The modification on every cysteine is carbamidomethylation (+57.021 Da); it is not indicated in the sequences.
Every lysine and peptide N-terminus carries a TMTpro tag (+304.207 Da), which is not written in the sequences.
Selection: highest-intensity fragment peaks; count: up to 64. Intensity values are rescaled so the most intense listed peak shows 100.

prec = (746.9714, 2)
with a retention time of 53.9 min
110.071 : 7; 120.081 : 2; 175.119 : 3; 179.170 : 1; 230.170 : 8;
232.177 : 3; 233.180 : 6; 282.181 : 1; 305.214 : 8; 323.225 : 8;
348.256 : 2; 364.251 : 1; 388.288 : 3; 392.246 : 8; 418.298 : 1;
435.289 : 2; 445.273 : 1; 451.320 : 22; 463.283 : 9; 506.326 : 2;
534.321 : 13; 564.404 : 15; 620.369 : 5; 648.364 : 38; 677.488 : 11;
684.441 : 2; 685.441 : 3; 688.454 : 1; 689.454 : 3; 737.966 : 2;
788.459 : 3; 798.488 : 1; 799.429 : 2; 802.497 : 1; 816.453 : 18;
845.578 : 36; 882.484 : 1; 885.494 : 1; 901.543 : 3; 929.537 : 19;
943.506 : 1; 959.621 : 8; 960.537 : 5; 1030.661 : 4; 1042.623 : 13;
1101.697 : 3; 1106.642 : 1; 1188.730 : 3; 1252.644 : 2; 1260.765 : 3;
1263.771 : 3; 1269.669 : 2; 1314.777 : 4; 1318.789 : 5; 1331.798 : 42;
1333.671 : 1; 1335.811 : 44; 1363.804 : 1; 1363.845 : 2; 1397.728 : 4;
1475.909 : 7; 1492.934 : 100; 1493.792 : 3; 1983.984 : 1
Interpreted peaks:
| m/z | ion |
|---|---|
| 451.320 | y1 |
| 564.404 | y2 |
| 677.488 | y3 |
| 845.578 | y5 |
| 959.621 | y6 |
| 1030.661 | y7 |
| 1101.697 | y8 |
| 392.246 | b1 |
| 463.283 | b2 |
| 534.321 | b3 |
| 648.364 | b4 |
| 816.453 | b6 |
| 929.537 | b7 |
| 1042.623 | b8 |
| 445.273 | b2-18 |
| 799.429 | b6-17 |
| 364.251 | a1 |
| 435.289 | a2 |
| 506.326 | a3 |
| 620.369 | a4 |
| 788.459 | a6 |
| 901.543 | a7 |
| 737.966 | precursor-18^2 |
| 1492.934 | precursor |
| 282.181 | internal PAL |
| 305.214 | intact tag |
Ranking:
1. SAANPALLK (prob. 99%)
Elemental formula: C55[13C]14H119N13[15N]4O18
Calculated mass: 1491.9270 Da
Precursor mass error: +0.8 ppm
Explained intensity: 64%
Backbone bonds with an ion: 7 of 8
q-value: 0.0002
From protein: Nuclear pore complex protein Nup88 (Nup88, O08658)
Location: 541-549
Taxon: Rattus norvegicus
Precursor neutral mass: 1491.928 Da

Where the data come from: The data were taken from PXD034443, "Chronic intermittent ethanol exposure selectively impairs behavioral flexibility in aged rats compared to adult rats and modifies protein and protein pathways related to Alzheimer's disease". The sample derives from Rattus norvegicus. Sample conditions: material: hippocampus; time: aged (70 weeks old at start); tmt mix: ethanol gavage and water gavage rats; fraction: 11. The protease used was trypsin. The data come from Q Exactive HF.